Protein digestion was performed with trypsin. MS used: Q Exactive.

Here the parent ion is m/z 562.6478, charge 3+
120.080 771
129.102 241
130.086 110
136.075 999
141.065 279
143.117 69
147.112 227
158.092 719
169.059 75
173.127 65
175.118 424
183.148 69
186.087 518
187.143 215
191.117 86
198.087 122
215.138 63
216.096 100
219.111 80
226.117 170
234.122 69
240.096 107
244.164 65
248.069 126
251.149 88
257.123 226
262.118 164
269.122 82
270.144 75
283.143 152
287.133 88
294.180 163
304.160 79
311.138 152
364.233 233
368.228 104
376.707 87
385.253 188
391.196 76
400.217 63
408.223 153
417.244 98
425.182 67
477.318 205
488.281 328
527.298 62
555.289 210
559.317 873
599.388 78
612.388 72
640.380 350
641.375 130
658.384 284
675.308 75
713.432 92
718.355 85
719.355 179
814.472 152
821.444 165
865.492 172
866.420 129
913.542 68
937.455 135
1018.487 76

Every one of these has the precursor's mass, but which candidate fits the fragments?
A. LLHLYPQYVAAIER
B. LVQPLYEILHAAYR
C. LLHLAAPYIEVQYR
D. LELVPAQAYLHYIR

Answer: A (LLHLYPQYVAAIER).

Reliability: secure
Peak identities:
- y1, 175.12
- y2, 304.16
- y3, 417.24
- y4, 488.28
- y5, 559.32
- y6, 658.38
- y7, 821.44
- b3, 364.23
- b4, 477.32
- b5, 640.38
- b7, 865.49
- y1-NH3, 158.09
- y2-NH3, 287.13
- y3-NH3, 400.22
- a5, 612.39
- int(PQ), 226.12
- int(LH), 251.15
- int(QYV), 391.20
- int(LHLY), 527.30
- Y immonium, 136.08
Looks chimeric with: NAAFYFNFK/2 at m/z 561.27, with y1 147.11, b2 186.09, b3 257.12, y2 294.18, y3 408.22, y4 555.29, y5 718.36